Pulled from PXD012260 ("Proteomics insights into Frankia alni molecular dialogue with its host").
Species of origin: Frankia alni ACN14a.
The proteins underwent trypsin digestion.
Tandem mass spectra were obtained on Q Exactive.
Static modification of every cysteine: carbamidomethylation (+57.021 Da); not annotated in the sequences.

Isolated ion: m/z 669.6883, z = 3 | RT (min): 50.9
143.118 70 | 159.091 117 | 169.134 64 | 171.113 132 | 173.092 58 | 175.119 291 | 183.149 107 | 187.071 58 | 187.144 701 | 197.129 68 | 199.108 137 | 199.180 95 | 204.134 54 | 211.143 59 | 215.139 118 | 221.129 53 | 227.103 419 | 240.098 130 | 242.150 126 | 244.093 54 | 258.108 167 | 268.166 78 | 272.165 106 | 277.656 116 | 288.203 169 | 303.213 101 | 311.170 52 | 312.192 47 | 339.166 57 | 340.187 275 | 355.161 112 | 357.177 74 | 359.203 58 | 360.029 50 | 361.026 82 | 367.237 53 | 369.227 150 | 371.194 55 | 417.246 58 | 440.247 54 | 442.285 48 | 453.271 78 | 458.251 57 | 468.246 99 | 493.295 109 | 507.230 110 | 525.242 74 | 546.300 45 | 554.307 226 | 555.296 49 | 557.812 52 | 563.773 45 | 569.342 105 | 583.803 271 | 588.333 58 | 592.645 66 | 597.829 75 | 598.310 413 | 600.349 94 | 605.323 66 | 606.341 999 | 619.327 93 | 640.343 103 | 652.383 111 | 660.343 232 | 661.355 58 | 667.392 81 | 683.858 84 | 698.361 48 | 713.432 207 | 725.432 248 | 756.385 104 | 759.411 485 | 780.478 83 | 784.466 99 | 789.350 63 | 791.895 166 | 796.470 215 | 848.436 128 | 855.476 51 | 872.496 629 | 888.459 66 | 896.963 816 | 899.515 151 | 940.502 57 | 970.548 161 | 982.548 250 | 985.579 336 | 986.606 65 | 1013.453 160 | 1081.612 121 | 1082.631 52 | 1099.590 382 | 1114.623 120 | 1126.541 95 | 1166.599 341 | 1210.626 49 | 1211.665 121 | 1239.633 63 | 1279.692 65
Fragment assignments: 175.119 -> y1 | 288.203 -> y2 | 417.246 -> y3 | 554.307 -> y4 | 277.656 -> y4++ | 667.392 -> y5 | 780.478 -> y6 | 683.858 -> y11++ | 791.895 -> y13++ | 848.436 -> y14++ | 896.963 -> y15++ | 598.310 -> y15+++ | 215.139 -> b2 | 312.192 -> b3 | 888.459 -> y15-NH3++ | 197.129 -> b2-H2O | 187.144 -> a2
Top candidate: TLPLTDRDAEDLIHEIR
Probability correct: 0.99
Modifications: none; Matched intensity: 25%; Precursor neutral mass: 2006.043 Da